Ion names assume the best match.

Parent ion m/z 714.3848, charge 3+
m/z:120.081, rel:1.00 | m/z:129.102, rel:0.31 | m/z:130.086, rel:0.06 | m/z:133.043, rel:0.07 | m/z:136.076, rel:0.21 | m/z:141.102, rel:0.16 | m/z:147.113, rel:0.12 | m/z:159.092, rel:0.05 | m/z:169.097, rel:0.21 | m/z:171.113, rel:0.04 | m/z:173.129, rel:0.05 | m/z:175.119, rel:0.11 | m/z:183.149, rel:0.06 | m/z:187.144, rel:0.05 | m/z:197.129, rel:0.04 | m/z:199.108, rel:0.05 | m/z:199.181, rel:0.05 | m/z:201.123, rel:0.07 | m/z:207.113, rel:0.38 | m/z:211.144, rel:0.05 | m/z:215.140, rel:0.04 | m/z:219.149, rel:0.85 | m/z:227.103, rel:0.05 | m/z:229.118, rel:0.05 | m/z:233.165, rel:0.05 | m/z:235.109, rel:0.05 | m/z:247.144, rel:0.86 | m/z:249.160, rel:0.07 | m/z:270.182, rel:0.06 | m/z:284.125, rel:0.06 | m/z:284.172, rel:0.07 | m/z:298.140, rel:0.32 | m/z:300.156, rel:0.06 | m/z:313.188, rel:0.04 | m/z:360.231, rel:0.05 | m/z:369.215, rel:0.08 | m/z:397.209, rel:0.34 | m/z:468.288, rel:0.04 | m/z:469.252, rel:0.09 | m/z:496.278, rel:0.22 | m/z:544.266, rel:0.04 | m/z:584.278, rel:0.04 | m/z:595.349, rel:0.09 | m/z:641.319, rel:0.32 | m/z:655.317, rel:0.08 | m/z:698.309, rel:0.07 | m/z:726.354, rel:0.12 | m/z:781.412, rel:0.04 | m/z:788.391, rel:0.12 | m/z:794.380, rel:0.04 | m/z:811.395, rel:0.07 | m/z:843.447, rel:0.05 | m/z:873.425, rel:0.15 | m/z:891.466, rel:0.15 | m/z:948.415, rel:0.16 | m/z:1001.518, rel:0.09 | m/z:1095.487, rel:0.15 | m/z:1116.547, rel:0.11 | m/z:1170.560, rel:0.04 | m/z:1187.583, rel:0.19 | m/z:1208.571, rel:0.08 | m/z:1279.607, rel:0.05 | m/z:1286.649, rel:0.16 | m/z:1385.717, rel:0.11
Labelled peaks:
147.113: y1+ +K
284.172: y2+ +H
469.252: y4+ +AN
584.278: y5+ +D
655.317: y6+ +A
726.354: y7+ +A
873.425: y8+ +F
1001.518: y9+ +K
1116.547: y10+ +D
1187.583: y11+ +A
1286.649: y12+ +V
1385.717: y13+ +V
891.466: y17++
247.144: b2+ +VF
360.231: b3+ +L
129.102: y1-H2O+
130.086: y1-NH3+
1170.560: y11-NH3+
219.149: a2+
141.102: internal-PA-CO
169.097: internal-PA
171.113: internal-VA
183.149: internal-LP-CO
201.123: internal-EV-CO
211.144: internal-LP
229.118: internal-EV
270.182: internal-VVA
298.140: internal-PAE
300.156: internal-AEV
397.209: internal-PAEV
496.278: internal-PAEVV
595.349: internal-PAEVVV
120.081: Imm-F
Top hit: VFLPAEVVVADKFAADANHK (99%)
Precursor mass error: +0.4 ppm
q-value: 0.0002
Residues whose order the peaks leave open: V1-F2, P4-V7, A17-N18

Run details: For digestion, trypsin was used. Fragmentation was carried out by HCD, with Q Exactive HF as the instrument.